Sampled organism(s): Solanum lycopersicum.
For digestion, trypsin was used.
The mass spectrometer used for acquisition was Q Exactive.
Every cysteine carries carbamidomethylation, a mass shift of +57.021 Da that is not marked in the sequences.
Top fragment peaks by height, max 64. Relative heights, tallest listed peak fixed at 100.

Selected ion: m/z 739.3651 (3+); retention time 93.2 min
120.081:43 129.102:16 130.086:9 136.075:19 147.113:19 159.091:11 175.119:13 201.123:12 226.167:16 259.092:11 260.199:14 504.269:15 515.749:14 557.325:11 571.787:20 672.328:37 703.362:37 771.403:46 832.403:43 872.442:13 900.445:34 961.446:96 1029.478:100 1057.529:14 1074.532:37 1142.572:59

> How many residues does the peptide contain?
19 residues.

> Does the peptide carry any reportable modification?
No, nothing to report.

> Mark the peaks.
129.102: y1-H2O, 130.086: y1-NH3, 147.113: y1, 259.092: EE internal, 260.199: y2, 504.269: y4, 571.787: b10++, 672.328: b6, 703.362: y6, 771.403: b7, 832.403: y7, 872.442: a8, 900.445: b8, 961.446: y8, 1029.478: b9, 1074.532: y9, 1142.572: b10

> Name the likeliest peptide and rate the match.
RLGCGQVEELIEEAQDELK
Certainty: near certain, 99%
Other possibilities: -

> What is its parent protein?
Uncharacterized protein (LOC101258660, A0A3Q7GU91), residues 82 to 100 (other genes whose proteins hold it: 1).

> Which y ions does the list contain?
y1, y2, y4, y6, y7, y8 and y9.

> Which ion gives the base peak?
The m/z 1029.478 peak is b9, meaning the first 9 residues (RLGCGQVEE), charge 1+.

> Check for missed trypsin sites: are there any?
Missed cleavage count: 1; located after R1.